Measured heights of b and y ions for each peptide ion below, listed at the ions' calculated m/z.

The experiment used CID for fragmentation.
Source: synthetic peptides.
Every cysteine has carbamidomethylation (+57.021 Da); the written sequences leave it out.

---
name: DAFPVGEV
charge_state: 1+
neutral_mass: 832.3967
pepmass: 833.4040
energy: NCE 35
mass: [334.140, 431.193, 500.271, 530.261, 587.282, 647.340, 716.325]
int: [0.01, 0.02, 1.00, 0.10, 0.07, 0.22, 0.51]
annotation: ["b3", "b4", "y5", "b5", "b6", "y6", "b7"]

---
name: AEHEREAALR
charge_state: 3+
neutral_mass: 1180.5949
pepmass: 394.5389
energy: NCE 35
mass: [175.119, 201.087, 288.203, 312.148, 338.146, 358.214, 359.240, 376.670, 412.188, 422.735, 430.277, 447.707, 467.188, 491.265, 504.249, 555.786, 559.320]
int: [0.04, 0.07, 0.03, 0.05, 0.07, 0.10, 0.07, 0.23, 0.04, 0.29, 0.06, 0.03, 0.03, 1.00, 0.04, 0.08, 0.01]
annotation: ["y1", "b2", "y2", "b5^2", "b3", "y6^2", "y3", "b6^2", "b7^2", "y7^2", "y4", "b8^2", "b4", "y8^2", "b9^2", "y9^2", "y5"]

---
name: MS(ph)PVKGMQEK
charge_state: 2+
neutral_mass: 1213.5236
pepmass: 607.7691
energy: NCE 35
mass: [276.155, 299.046, 360.689, 404.214, 410.223, 458.750, 470.195, 495.167, 535.254, 542.249, 592.276, 623.262, 680.284, 720.371, 811.324, 819.439, 916.492, 939.383, 1068.425]
int: [0.05, 0.15, 0.01, 0.05, 0.01, 1.00, 0.01, 0.17, 0.42, 0.12, 0.61, 0.04, 0.02, 0.22, 0.03, 0.06, 0.38, 0.05, 0.07]
annotation: ["y2", "b2", "y6^2", "y3", "y7^2", "y8^2", "b8^2", "b4", "y4", "y9^2", "y5", "b5", "b6", "y6", "b7", "y7", "y8", "b8", "b9"]

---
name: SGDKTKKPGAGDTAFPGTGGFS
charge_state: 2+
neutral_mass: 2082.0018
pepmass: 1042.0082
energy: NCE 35
mass: [388.183, 468.209, 489.230, 617.325, 622.283, 731.370, 745.420, 769.352, 779.897, 808.407, 840.389, 842.473, 848.420, 858.931, 887.442, 899.495, 912.468, 915.953, 941.436, 969.981, 970.532, 989.487, 998.492, 1027.553, 1056.463, 1113.485, 1142.580, 1184.522, 1241.543, 1243.628, 1314.665, 1338.596, 1461.733, 1466.691, 1558.786, 1594.786, 1615.807, 1695.834]
int: [0.05, 0.01, 0.17, 0.14, 0.97, 0.03, 0.32, 0.27, 0.02, 0.03, 0.03, 0.02, 0.03, 0.11, 0.06, 0.02, 0.20, 0.07, 0.12, 0.02, 0.08, 0.34, 0.04, 0.02, 0.01, 0.02, 0.36, 0.02, 0.04, 0.04, 0.20, 0.63, 1.00, 0.14, 0.01, 0.04, 0.01, 0.04]
annotation: ["b4", "y5", "b5", "b6", "y7", "b15^2", "b7", "y8", "b16^2", "b17^2", "y9", "b8", "y18^2", "b18^2", "b19^2", "b9", "y19^2", "b20^2", "y10", "y20^2", "b10", "b21^2", "y21^2", "b11", "y11", "y12", "b12", "y13", "y14", "b13", "b14", "y15", "b15", "y16", "b16", "y17", "b17", "y18"]

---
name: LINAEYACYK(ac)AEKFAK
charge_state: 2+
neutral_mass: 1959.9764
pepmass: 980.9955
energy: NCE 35
mass: [341.218, 365.218, 412.255, 493.313, 513.785, 541.298, 593.800, 622.356, 629.318, 634.803, 670.321, 693.393, 704.361, 710.850, 734.842, 775.398, 798.890, 810.890, 863.499, 867.911, 872.424, 907.943, 924.453, 935.429, 1026.562, 1098.492, 1186.593, 1257.630, 1268.598, 1339.635, 1420.693, 1468.678, 1549.736, 1596.773, 1620.773, 1734.816, 1743.841, 1814.878]
int: [0.05, 0.15, 0.05, 0.17, 0.01, 0.06, 0.01, 0.10, 0.04, 0.01, 0.01, 0.28, 0.07, 0.14, 0.01, 0.19, 0.02, 0.15, 0.22, 1.00, 0.03, 0.01, 0.13, 0.10, 0.26, 0.04, 0.59, 0.69, 0.09, 0.08, 0.57, 0.09, 0.17, 0.02, 0.07, 0.05, 0.08, 0.05]
annotation: ["b3", "y3", "b4", "y4", "y8^2", "b5", "y9^2", "y5", "y10^2", "b10^2", "b11^2", "y6", "b6", "y11^2", "b12^2", "b7", "b13^2", "y13^2", "y7", "y14^2", "b14^2", "b15^2", "y15^2", "b8", "y8", "b9", "y9", "y10", "b10", "b11", "y11", "b12", "y12", "b13", "y13", "y14", "b14", "b15"]

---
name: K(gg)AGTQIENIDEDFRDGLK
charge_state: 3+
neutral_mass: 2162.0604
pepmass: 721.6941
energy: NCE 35
mass: [216.626, 314.182, 317.218, 357.201, 368.211, 371.204, 425.725, 432.245, 472.251, 478.743, 490.246, 535.285, 547.759, 588.346, 592.799, 600.310, 604.301, 657.320, 661.323, 713.394, 735.415, 782.386, 788.368, 842.437, 846.415, 850.442, 866.418, 896.939, 923.932, 925.450, 952.443, 956.480, 960.969, 979.484, 1008.985, 1069.564, 1094.511, 1184.591, 1313.633, 1428.660]
int: [0.01, 0.07, 0.08, 0.04, 0.07, 0.03, 0.05, 0.02, 0.02, 0.05, 0.09, 0.02, 0.03, 0.04, 0.06, 0.05, 0.04, 0.08, 0.09, 0.06, 0.03, 0.08, 0.01, 0.06, 0.09, 0.04, 0.10, 0.07, 0.14, 1.00, 0.09, 0.06, 0.17, 0.04, 0.08, 0.03, 0.07, 0.03, 0.02, 0.01]
annotation: ["y4^2", "b2", "y3", "b6^2", "y6^2", "b3", "y7^2", "y4", "b4", "b8^2", "y8^2", "b9^2", "y9^2", "y5", "b10^2", "b5", "y10^2", "b11^2", "y11^2", "b6", "y6", "y13^2", "b13^2", "b7", "y14^2", "y7", "b14^2", "y15^2", "b15^2", "y16^2", "b16^2", "b8", "y17^2", "y8", "b17^2", "b9", "y9", "b10", "b11", "b12"]

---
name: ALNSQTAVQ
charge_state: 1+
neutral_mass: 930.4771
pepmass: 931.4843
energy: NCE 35
mass: [418.230, 514.262, 546.288, 615.310, 633.320, 686.347, 747.363, 785.415]
int: [0.02, 0.07, 0.02, 0.09, 0.11, 0.37, 0.05, 1.00]
annotation: ["y4", "b5", "y5", "b6", "y6", "b7", "y7", "b8"]

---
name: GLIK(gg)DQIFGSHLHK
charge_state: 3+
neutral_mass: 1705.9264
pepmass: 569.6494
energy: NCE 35
mass: [171.113, 284.197, 339.688, 385.214, 397.256, 413.222, 441.756, 469.764, 515.290, 526.335, 533.793, 534.315, 543.801, 591.307, 621.347, 641.362, 655.846, 678.368, 712.388, 769.420, 780.918, 825.437, 882.504, 938.521, 1029.573]
int: [0.02, 0.08, 0.03, 0.01, 0.02, 0.15, 0.01, 0.05, 0.01, 0.13, 0.04, 0.04, 0.02, 0.19, 0.03, 0.05, 0.04, 0.14, 1.00, 0.94, 0.13, 0.15, 0.07, 0.01, 0.01]
annotation: ["b2", "b3", "y6^2", "b6^2", "y3", "y7^2", "b7^2", "y8^2", "b8^2", "b4", "y9^2", "y4", "b9^2", "y10^2", "y5", "b5", "b11^2", "y6", "b12^2", "b6", "b13^2", "y7", "b7", "y8", "b8"]

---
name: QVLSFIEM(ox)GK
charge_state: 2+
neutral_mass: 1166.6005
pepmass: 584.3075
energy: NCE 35
mass: [228.134, 341.218, 351.170, 470.744, 480.212, 575.319, 593.296, 740.365, 827.397, 940.481]
int: [0.02, 0.01, 0.02, 0.05, 0.09, 1.00, 0.08, 0.09, 0.11, 0.09]
annotation: ["b2", "b3", "y3", "y8^2", "y4", "b5", "y5", "y6", "y7", "y8"]

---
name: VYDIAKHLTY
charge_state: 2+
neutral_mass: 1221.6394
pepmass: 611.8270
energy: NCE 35
mass: [182.081, 263.139, 283.129, 378.166, 414.224, 470.766, 480.761, 491.250, 521.290, 533.272, 562.287, 661.367, 690.382, 732.404, 827.441, 845.488, 940.525, 960.515, 1041.573]
int: [0.11, 0.15, 0.15, 0.30, 0.04, 0.11, 0.19, 0.07, 1.00, 0.44, 0.26, 0.11, 0.11, 0.26, 0.07, 0.15, 0.26, 0.22, 0.11]
annotation: ["y1", "b2", "y2", "b3", "b7^2", "b8^2", "y8^2", "b4", "b9^2", "y4", "b5", "y5", "b6", "y6", "b7", "y7", "b8", "y8", "b9"]